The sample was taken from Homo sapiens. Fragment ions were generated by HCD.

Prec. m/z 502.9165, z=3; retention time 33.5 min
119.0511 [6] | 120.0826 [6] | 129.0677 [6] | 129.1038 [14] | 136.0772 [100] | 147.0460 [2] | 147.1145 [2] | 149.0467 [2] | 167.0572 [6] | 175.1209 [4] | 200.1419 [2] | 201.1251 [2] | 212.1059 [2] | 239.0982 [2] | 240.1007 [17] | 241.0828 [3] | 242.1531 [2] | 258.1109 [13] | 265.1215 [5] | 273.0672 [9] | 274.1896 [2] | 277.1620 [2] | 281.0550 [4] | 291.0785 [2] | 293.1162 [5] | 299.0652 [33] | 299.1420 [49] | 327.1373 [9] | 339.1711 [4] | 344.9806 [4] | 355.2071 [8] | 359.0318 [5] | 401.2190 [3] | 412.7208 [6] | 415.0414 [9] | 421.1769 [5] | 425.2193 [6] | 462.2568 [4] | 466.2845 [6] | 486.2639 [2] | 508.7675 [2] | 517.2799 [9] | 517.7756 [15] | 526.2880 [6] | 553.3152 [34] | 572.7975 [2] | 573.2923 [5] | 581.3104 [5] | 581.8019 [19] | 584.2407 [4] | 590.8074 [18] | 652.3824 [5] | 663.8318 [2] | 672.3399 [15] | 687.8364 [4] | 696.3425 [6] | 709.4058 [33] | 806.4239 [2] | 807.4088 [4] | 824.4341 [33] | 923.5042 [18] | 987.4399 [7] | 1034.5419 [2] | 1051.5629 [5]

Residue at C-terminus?
Lysine, written K.

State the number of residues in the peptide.
A total of 12 residues.

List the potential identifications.
#1 YYEQVDGVSYRK | high

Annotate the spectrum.
129.1038 y1-H2O | 136.0772 Y immonium | 147.1145 y1 | 240.1007 int EQ-H2O | 258.1109 int EQ | 265.1215 int YE-CO | 277.1620 y4^2 | 293.1162 int YE | 299.1420 a2 | 327.1373 b2 | 355.2071 y6^2 | 412.7208 y7^2 | 421.1769 int YEQ | 462.2568 y8^2 | 466.2845 y3 | 517.2799 y9-H2O^2 | 517.7756 y9-NH3^2 | 526.2880 y9^2 | 553.3152 y4 | 581.8019 y10-H2O^2 | 584.2407 b4 | 590.8074 y10^2 | 652.3824 y5 | 663.8318 y11-NH3^2 | 672.3399 y11^2 | 709.4058 y6 | 806.4239 y7-H2O | 807.4088 y7-NH3 | 824.4341 y7 | 923.5042 y8 | 1034.5419 y9-NH3 | 1051.5629 y9